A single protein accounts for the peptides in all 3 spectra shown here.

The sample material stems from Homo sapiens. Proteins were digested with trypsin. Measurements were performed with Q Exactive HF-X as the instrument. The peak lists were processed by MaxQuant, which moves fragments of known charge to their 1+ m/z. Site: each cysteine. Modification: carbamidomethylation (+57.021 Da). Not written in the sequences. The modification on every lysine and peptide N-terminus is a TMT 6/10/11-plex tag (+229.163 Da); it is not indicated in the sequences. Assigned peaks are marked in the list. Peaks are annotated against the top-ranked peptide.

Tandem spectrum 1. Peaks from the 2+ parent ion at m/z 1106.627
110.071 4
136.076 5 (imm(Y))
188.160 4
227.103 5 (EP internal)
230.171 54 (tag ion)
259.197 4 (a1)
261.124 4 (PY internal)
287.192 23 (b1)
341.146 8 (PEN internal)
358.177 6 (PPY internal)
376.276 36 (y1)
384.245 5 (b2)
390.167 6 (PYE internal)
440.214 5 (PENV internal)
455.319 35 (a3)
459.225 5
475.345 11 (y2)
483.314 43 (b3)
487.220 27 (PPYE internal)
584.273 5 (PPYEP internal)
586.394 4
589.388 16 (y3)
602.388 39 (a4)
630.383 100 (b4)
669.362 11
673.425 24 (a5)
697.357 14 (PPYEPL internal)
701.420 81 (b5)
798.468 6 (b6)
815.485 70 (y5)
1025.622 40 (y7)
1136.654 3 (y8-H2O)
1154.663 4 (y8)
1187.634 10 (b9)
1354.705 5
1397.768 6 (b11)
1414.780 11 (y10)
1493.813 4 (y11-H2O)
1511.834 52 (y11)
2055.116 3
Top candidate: GPVFAPPYEPLPENVK, almost certain

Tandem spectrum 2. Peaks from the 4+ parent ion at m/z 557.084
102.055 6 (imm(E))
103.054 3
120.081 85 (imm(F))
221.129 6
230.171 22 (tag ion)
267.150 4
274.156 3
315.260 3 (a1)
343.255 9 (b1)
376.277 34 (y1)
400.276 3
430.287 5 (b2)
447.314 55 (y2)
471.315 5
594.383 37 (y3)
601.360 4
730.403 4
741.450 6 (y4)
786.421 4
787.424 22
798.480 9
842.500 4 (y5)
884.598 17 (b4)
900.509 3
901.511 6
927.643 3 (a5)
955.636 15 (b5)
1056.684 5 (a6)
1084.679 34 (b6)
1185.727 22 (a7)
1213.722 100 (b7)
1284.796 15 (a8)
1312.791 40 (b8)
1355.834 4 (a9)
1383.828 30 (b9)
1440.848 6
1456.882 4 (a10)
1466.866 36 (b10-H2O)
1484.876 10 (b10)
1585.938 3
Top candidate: LSPKAEEVATFFAK, almost certain

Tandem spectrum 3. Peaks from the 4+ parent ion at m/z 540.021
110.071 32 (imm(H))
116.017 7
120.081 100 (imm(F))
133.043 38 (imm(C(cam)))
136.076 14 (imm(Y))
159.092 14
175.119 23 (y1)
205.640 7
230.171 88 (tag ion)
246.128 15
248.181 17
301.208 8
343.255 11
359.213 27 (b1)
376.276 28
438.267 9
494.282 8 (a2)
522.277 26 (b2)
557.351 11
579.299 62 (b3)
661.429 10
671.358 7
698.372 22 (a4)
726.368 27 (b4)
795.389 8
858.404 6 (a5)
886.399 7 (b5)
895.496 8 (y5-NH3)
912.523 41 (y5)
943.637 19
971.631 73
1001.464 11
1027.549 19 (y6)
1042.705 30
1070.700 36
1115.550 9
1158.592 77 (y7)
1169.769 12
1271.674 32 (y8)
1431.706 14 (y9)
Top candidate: EYGFCIMDNHKER, almost certain

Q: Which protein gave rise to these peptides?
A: DNA topoisomerase 1 (TOP1, P11387).

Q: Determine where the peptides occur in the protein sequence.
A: GPVFAPPYEPLPENVK (224-239), LSPKAEEVATFFAK (249-262), EYGFCIMDNHKER (337-349).

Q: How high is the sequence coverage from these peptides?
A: Coverage by residue: 43 of 765 (6%).